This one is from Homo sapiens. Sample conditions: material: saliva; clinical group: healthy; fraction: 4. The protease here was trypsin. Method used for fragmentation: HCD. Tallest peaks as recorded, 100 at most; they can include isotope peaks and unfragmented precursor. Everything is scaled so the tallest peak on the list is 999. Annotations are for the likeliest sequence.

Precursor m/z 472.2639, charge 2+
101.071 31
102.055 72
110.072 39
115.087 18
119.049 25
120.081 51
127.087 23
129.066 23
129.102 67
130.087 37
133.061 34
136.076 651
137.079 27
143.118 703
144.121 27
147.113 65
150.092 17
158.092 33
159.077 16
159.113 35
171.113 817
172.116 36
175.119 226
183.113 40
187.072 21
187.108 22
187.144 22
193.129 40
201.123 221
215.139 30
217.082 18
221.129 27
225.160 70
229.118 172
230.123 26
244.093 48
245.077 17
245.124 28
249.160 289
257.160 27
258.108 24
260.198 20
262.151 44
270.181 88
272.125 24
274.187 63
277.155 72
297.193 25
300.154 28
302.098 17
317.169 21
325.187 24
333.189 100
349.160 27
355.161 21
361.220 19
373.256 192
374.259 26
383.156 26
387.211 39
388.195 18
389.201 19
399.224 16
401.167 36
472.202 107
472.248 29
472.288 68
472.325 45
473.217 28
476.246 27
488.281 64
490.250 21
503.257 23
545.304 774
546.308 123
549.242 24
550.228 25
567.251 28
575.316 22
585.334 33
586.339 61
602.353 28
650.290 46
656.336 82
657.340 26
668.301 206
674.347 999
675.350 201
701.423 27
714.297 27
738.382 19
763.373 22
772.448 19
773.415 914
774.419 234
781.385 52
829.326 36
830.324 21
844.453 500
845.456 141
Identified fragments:
175.12,y1
274.19,y2
373.26,y3
488.28,y4
545.30,y5
674.35,y6
773.42,y7
387.21,y7(2+)
844.45,y8
171.11,b2
270.18,b3
399.22,b4
158.09,y1-17
257.16,y2-17
656.34,y6-18
143.12,a2
159.08,internal Q(+0.98)G-28
187.07,internal Q(+0.98)G
201.12,internal VQ(+0.98)-28
229.12,internal VQ(+0.98)
272.13,internal GDV
300.15,internal AVQ(+0.98)
302.10,internal Q(+0.98)GD
401.17,internal VQ(+0.98)GD
144.12,a2 isotope
172.12,b2 isotope
230.12,internal VQ(+0.98) isotope
374.26,y3 isotope
546.31,y5 isotope
657.34,y6-18 isotope
675.35,y6 isotope
774.42,y7 isotope
845.46,y8 isotope
Peptide call: VAVQ(+0.98)GDVVR (very high)
Calculated monoisotopic mass: 942.5134 Da
Error: -0.2 ppm
Backbone bonds with an ion: 8 of 8
Protein's organism: Homo sapiens